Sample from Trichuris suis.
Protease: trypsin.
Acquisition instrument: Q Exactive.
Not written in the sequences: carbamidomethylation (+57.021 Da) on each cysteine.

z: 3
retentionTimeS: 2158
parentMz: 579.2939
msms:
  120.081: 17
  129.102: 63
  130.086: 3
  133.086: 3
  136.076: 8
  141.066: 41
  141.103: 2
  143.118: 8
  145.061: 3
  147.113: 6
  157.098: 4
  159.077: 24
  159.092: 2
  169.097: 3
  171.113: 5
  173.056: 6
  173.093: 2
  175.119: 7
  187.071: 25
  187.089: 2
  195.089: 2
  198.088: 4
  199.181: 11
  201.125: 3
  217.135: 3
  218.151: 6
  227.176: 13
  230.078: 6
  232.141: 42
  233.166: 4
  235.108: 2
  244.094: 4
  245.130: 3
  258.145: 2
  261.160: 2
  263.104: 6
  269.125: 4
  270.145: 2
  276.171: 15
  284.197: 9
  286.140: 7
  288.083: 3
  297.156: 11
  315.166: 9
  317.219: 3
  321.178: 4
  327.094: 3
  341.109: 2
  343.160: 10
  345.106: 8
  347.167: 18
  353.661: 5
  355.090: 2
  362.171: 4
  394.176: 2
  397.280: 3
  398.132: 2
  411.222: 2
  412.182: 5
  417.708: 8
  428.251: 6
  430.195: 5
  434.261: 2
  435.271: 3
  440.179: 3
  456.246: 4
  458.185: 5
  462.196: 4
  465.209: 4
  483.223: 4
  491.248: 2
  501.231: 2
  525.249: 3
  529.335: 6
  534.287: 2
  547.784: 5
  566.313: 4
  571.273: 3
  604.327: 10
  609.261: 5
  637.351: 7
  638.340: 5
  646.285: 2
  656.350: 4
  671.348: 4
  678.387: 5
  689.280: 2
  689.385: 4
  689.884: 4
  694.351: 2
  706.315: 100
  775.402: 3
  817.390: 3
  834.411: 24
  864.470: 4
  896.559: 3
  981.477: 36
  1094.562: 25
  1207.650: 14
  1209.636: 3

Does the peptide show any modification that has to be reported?
No, nothing to report.

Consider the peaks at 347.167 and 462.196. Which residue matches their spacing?
The two peaks differ by 115.029; this matches aspartate (D), residue mass 115.027.

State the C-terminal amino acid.
R, that is, arginine.

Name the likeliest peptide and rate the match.
1. ADGDGIILFKPFDDGR, secure, 99%

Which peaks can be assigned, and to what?
175.119 [y(1)], 232.141 [y(2)], 347.167 [y(3)], 462.196 [y(4)], 609.261 [y(5)], 706.315 [y(6)], 353.661 [y(6)++], 834.411 [y(7)], 417.708 [y(7)++], 981.477 [y(8)], 491.248 [y(8)++], 1094.562 [y(9)], 547.784 [y(9)++], 1207.650 [y(10)], 604.327 [y(10)++], 689.385 [y(12)++], 775.402 [y(14)++], 187.071 [b(2)], 244.094 [b(3)], 689.280 [y(6)-NH3], 817.390 [y(7)-NH3], 341.109 [b(4)-H2O], 398.132 [b(5)-H2O], 159.077 [a(2)], 143.118 [int(GI-CO)], 145.061 [int(DG-CO)], 171.113 [int(GI)], 173.056 [int(DG)], 199.181 [int(II-CO)], 217.135 [int(PF-CO)], 227.176 [int(II)], 230.078 [int(GDG)], 233.166 [int(LF-CO)], 235.108 [int(FD-CO)], 245.130 [int(PF)], 261.160 [int(LF)], 263.104 [int(FD)], 276.171 [int(FK)], 284.197 [int(GII)], 286.140 [int(DGI)], 288.083 [int(DGD)], 343.160 [int(GDGI)], 345.106 [int(DGDG)], 397.280 [int(GIIL)], 120.081 [immonium F], 689.884 [y(12)++ isotope]